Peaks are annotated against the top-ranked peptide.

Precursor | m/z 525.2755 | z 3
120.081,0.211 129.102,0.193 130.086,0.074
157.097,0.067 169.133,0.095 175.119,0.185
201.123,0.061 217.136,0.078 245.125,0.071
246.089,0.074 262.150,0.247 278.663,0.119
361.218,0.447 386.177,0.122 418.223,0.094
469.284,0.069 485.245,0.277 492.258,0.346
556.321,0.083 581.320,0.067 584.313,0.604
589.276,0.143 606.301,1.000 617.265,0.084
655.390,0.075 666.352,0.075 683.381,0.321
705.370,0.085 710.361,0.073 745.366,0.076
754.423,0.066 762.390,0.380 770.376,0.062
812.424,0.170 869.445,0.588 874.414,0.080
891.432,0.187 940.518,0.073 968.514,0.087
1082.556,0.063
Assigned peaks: 129.102 internal GV-CO; 157.097 internal GV; 175.119 y(1); 245.125 y(2)-NH3; 246.089 internal NM; 262.150 y(2); 361.218 y(3); 386.177 b(3); 469.284 internal NRVV; 485.245 b(4); 492.258 y(4); 556.321 a(5); 584.313 b(5); 589.276 y(5)-NH3; 606.301 y(5); 655.390 a(6); 666.352 b(6)-NH3; 683.381 b(6); 705.370 y(6); 745.366 y(7)-NH3; 762.390 y(7); 812.424 b(7); 869.445 b(8); 874.414 y(8)-NH3; 891.432 y(8); 940.518 a(9); 968.514 b(9); 1082.556 b(10)
Call: DNRVVVEGVNMVSR
Est. probability: 99%
Also possible: nothing close
Precursor error: +0.3 ppm | Bond coverage: 11 of 13 | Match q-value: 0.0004

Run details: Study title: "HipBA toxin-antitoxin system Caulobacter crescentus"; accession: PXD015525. organism=Caulobacter vibrioides NA1000. Recorded for this sample: strain: NA1000; material: cells; genotype: wild type; time: exponential phase; medium: PYE; extract: SCX fraction, IMAC phosphopeptide enrichment. Digested with trypsin. Instrument: Q Exactive; fragmentation: HCD.